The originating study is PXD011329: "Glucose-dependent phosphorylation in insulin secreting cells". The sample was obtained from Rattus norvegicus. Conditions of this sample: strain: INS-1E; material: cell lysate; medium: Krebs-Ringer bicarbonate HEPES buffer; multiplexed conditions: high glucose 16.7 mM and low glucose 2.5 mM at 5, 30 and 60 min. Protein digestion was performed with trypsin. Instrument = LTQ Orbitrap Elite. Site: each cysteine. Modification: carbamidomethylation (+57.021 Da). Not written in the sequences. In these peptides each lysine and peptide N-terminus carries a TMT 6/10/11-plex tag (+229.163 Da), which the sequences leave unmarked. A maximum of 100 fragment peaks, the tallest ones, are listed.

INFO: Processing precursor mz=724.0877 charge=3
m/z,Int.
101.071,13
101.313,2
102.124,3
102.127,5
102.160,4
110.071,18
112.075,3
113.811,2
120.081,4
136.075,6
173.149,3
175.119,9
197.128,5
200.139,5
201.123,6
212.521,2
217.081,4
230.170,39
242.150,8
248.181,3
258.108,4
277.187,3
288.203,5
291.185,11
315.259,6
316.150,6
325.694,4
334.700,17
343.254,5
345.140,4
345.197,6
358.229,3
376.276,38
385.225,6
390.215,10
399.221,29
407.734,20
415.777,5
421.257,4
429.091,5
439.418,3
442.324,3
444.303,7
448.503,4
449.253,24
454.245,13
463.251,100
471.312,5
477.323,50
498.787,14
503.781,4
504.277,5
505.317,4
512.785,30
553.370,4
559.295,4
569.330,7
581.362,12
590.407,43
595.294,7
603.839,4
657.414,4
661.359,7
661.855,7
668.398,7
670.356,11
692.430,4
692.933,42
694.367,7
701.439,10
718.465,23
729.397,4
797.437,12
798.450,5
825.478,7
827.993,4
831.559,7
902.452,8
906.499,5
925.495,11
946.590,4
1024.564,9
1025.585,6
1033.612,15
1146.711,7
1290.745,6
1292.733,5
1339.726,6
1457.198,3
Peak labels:
  376.276 y1
  477.323 y2
  590.407 y3
  718.465 y4
  831.559 y5
  1033.612 y7
  343.254 b1
  444.303 b2
  581.362 b3
  291.185 b3++
  668.398 b4
  334.700 b4++
  797.437 b5
  399.221 b5++
  925.495 b6
  463.251 b6++
  1024.564 b7
  512.785 b7++
  569.330 b8++
  670.356 b10++
  701.439 y4-NH3
  325.694 b4-H2O++
  390.215 b5-H2O++
  454.245 b6-H2O++
  503.781 b7-H2O++
  504.277 b7-NH3++
  603.839 b9-H2O++
  661.359 b10-H2O++
  315.259 a1
  553.370 a3
  201.123 int. LS
  217.081 int. SE
  242.150 int. LQ
  258.108 int. EQ
  316.150 int. LSD
  345.140 int. SEQ
  101.071 immonium Q
  110.071 immonium H
  230.170 whole tag
  661.855 b10-H2O++ iso1
Proposed sequence: LTHSEQVLSDLQLTK
Conf.: confident
PTMs: only the fixed ones | Error: +0.1 ppm | Explained intensity: 67% | Stretches of unproven order: S9-D10